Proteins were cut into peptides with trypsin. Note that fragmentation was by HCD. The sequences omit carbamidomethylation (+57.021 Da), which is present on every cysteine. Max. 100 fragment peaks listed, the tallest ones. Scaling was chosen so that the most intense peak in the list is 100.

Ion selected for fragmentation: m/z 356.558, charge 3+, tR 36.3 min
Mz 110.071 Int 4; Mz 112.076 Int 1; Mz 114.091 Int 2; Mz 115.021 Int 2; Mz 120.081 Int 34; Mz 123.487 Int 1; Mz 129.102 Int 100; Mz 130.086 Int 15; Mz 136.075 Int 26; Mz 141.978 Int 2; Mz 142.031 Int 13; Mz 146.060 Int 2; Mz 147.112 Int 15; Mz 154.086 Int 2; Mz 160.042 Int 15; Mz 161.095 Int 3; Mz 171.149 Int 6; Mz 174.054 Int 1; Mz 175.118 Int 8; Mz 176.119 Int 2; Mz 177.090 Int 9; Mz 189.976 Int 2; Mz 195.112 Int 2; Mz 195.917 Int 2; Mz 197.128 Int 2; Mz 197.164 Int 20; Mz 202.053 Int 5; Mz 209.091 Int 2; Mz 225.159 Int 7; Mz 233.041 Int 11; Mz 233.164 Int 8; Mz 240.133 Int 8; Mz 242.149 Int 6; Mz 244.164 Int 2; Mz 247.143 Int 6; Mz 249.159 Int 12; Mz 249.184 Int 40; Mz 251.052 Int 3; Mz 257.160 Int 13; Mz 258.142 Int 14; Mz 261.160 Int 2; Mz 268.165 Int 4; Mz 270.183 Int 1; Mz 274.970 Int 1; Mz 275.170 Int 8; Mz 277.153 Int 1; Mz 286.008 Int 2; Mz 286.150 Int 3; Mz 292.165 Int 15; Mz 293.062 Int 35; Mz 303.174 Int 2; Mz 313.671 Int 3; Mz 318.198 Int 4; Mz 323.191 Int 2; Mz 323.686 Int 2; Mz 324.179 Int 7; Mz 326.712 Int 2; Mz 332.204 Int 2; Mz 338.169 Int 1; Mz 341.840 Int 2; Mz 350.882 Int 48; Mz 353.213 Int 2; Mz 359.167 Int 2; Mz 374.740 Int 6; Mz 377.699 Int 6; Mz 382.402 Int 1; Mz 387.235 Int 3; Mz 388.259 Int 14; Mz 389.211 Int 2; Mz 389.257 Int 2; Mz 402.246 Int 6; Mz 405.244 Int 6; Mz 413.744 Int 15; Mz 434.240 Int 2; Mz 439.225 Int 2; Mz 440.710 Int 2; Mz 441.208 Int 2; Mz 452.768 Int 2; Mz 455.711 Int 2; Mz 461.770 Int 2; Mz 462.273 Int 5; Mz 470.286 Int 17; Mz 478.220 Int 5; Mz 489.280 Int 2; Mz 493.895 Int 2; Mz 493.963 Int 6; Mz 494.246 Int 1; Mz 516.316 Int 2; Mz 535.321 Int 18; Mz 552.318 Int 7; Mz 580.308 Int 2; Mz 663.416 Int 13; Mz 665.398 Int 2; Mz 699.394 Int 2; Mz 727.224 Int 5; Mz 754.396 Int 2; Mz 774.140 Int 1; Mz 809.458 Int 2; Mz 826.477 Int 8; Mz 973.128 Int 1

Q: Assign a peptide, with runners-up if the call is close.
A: KIYKFIQK
Assignment confidence: high, 99%

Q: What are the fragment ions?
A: 129.102 y1-H2O, 350.882 parent-NH3 3+, 120.081 imm(F), 136.075 imm(Y), 535.321 y4, 470.286 y7 2+, 413.744 y6 2+, 130.086 y1-NH3, 147.112 y1, 258.142 y2-NH3, 663.416 y5, 257.160 y2-H2O, 275.170 y2, 826.477 y6, 552.318 internal-IYKF, 225.159 b2-NH3, 405.244 b3, 268.165 y4 2+, 387.235 b3-H2O, 461.770 y7-NH3 2+, 809.458 y6-NH3, 452.768 b7-NH3 2+, 516.316 b4-NH3

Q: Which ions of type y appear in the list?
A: y1, y2, y4, y5, y6 and y7.

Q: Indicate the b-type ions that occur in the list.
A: b3.